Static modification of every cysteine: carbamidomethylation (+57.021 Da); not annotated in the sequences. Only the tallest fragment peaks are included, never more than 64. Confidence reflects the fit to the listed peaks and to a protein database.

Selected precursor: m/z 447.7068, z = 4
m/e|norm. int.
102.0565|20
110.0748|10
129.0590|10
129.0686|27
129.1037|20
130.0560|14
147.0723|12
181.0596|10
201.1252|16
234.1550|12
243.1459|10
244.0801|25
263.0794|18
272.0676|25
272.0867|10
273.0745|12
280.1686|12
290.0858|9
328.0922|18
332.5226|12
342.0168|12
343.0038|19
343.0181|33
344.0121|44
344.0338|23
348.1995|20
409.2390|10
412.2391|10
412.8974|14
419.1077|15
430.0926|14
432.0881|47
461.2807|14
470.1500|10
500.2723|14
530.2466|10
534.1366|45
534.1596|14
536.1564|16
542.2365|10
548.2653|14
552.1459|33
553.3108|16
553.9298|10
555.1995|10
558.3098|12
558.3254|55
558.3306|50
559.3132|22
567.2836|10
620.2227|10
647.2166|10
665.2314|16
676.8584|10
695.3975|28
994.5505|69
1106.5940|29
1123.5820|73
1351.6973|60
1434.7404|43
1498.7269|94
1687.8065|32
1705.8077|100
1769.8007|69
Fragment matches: a_1+ = 102.0565; immonium H = 110.0748; y_1-H2O+ = 129.1037; b_2-H2O+ = 272.0676; b_2+ = 290.0858; y_6++ = 348.1995; y_7++ = 412.2391; y_11+++ = 412.8974; b_3-H2O+ = 419.1077; y_4+ = 461.2807; b_4-H2O+ = 534.1366; b_4+ = 552.1459; y_5+ = 558.3254; b_5-H2O+ = 647.2166; b_5+ = 665.2314; y_6+ = 695.3975; y_9+ = 994.5505; y_10+ = 1123.5820; y_12+ = 1351.6973; y_13-CH4SO+ = 1434.7404; y_13+ = 1498.7269
Proposed peptides:
#1 ECM(ox)DLEGNKHPINSK [confident, 99%]
PTMs: oxidation on M3 | Matched intensity: 44% | Bond coverage: 9 of 14 | Source protein: Beta-microseminoprotein (MSMB, Q3I204) | Position in protein: 17-31 | Species: Pongo pygmaeus

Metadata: The study's record names Pan troglodytes and Pongo pygmaeus. Experimental condition: material: seminal plasma. Cleavage enzyme: trypsin. Run on Orbitrap Fusion.